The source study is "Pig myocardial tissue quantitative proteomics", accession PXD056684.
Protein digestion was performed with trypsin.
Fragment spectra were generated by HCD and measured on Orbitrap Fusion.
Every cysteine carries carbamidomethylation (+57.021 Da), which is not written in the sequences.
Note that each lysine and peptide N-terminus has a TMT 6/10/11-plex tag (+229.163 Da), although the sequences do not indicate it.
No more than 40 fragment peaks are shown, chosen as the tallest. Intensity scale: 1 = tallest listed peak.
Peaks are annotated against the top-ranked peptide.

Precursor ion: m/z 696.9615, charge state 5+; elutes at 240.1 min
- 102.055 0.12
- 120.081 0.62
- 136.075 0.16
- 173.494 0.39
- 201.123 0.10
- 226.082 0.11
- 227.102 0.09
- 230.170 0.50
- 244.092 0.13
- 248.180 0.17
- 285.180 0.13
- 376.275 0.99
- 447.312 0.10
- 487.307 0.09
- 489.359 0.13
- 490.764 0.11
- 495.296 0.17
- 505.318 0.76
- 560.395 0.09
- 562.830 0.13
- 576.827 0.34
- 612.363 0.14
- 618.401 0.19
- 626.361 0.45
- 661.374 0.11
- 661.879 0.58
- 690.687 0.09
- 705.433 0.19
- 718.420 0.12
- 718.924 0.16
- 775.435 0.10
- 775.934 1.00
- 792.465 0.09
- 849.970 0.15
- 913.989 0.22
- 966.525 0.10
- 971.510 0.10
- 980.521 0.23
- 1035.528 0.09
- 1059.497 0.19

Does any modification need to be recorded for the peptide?
No, there is none to report.

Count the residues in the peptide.
It contains 25 residues.

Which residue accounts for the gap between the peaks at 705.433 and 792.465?
A residue mass of 87.032, that of serine (S), matches the observed gap of 87.032.

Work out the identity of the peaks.
y1 376.275, y2 505.318, y3 618.401, y4 705.433, y5 792.465, y7 966.525, b4 2+ 495.296, b5 2+ 576.827, b6 2+ 626.361, b7 2+ 661.879, b8 2+ 718.420, b9 2+ 775.934, b11 2+ 913.989, b13 2+ 1035.528, y2-H2O 487.307, y5-NH3 775.435, int(SL) 201.123, int(EN-H2O) 226.082, int(EN) 244.092, E immonium 102.055, F immonium 120.081, Y immonium 136.075, intact tag 230.170, b8 2+ iso1 718.924

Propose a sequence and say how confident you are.
EKLCYVALDFENEMATAASSSSLEK
Confidence in the match: 0.99
Competing matches: none in contention

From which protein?
Actin, alpha skeletal muscle (ACTA1, P68137), residues 216 to 240; it is shared, with other genes numbering 16.